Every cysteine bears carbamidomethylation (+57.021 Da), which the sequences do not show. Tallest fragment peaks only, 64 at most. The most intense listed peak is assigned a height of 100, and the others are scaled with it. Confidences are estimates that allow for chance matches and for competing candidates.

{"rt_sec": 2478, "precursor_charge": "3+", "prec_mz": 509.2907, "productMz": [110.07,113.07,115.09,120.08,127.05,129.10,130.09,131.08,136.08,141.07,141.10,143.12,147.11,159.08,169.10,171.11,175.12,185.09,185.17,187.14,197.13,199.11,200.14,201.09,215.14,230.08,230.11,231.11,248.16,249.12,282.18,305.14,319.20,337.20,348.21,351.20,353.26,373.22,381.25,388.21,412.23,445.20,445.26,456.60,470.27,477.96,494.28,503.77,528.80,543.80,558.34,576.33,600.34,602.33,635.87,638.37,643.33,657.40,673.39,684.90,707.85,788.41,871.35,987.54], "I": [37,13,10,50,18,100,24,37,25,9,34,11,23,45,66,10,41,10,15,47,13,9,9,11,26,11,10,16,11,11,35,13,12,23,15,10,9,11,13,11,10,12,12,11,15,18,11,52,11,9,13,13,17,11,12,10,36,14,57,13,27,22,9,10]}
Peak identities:
147.11	y1 +K
248.16	y2 +T
319.20	y3 +A
576.33	y6 +GTV
673.39	y7 +P
337.20	y7^2
788.41	y8 +D
987.54	y10 +AK
494.28	y10^2
543.80	y11^2 +V
600.34	y12^2 +L
635.87	y13^2 +A
456.60	y14^3 +P
159.08	b2 +AS
129.10	y1-18
130.09	y1-17
141.07	b2-18
131.08	a2
282.18	internal-PAL
381.25	internal-PALV
Matches:
1) ASPALVAKDPGTVATK [secure, 99%]
Formula: C67H116N18O22; Mass error: -0.6 ppm; Share of listed intensity explained: 37%; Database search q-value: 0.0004; Species: Mus musculus; Residues the ladder does not order: A1-S2, A7-K8, G11-V13

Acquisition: The sample under study is from Mus musculus. Enzyme used for proteolysis: trypsin. Fragmentation by HCD; spectra measured on Q Exactive Plus.